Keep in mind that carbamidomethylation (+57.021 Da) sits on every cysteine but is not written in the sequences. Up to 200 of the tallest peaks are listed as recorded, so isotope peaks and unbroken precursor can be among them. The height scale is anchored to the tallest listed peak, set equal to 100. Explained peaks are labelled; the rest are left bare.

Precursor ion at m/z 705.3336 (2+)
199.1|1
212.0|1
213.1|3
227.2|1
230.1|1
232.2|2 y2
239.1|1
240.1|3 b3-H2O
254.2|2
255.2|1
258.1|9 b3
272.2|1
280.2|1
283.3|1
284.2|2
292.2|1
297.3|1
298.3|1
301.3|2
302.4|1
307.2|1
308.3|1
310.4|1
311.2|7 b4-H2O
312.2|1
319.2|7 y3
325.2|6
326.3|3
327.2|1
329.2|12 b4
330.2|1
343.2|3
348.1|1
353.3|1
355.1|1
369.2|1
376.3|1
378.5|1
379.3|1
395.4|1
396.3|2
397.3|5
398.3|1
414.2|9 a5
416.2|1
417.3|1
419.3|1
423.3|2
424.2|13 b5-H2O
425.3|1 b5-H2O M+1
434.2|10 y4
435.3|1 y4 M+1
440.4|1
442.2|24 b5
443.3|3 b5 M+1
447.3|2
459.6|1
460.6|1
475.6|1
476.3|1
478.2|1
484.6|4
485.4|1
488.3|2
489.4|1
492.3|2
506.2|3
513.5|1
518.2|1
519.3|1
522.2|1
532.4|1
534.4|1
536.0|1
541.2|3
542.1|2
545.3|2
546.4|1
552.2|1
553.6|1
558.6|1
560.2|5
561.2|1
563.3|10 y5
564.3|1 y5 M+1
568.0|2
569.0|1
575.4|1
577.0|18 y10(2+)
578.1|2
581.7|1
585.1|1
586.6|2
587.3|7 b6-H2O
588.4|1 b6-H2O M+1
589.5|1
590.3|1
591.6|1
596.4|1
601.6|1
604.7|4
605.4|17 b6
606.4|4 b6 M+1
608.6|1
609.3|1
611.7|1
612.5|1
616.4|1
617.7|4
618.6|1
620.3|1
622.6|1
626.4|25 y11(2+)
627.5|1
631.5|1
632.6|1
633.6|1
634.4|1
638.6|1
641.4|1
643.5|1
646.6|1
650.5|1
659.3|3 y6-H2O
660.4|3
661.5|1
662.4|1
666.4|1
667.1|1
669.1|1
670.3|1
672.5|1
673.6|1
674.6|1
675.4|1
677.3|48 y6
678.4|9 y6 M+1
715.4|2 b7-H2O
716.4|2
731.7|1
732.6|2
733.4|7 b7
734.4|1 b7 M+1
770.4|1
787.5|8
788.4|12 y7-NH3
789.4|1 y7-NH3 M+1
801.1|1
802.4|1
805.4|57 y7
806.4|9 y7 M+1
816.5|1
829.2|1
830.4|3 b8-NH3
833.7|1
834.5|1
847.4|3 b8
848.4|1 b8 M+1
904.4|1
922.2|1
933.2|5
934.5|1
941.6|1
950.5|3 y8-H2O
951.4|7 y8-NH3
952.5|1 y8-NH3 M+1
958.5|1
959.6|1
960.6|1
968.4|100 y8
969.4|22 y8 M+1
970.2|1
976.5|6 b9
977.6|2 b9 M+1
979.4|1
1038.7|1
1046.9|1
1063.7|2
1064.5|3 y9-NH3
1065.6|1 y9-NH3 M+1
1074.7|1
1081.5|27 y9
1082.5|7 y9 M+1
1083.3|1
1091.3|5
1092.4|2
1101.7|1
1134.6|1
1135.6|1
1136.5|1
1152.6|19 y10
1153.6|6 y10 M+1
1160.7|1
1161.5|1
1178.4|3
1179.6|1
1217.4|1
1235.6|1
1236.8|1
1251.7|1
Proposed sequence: SAVALYQNEDSGR
Posterior probability: 99%
Chemical formula: C58H92N18O23; Bonds covered: 10 of 12; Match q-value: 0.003; Protein match: Phytase (MXAN_5326, Q1D1J7); Residues: 145-157; Termini: one end was not made by the enzyme

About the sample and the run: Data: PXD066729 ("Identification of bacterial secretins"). The study identifies the proteins forming slime-secreting nozzle structures in gliding myxobacteria and cyanobacteria. Nozzle-enriched fractions from cell envelopes of Myxococcus xanthus and several filamentous cyanobacteria were purified by density gradients and analysed by mass spectrometry to identify PilQ/GspD family secretins. Cell envelopes isolated by mechanical breakage and differential centrifugation, Triton X-100 autolysis, ultracentrifugation, CsCl and sucrose gradients; nozzle-enriched fractions or SDS-PAGE bands trypsin-digested; label-free LC-MS/MS on Orbitrap Elite. Conditions of this sample: organism: Microcoleus autumnalis (Phormidium autumnale); material: cell envelope. The protein sample was treated with trypsin for digestion. Data were collected with CID fragmentation on LTQ Orbitrap Elite. The fragment scans are low resolution (about ±0.5 m/z).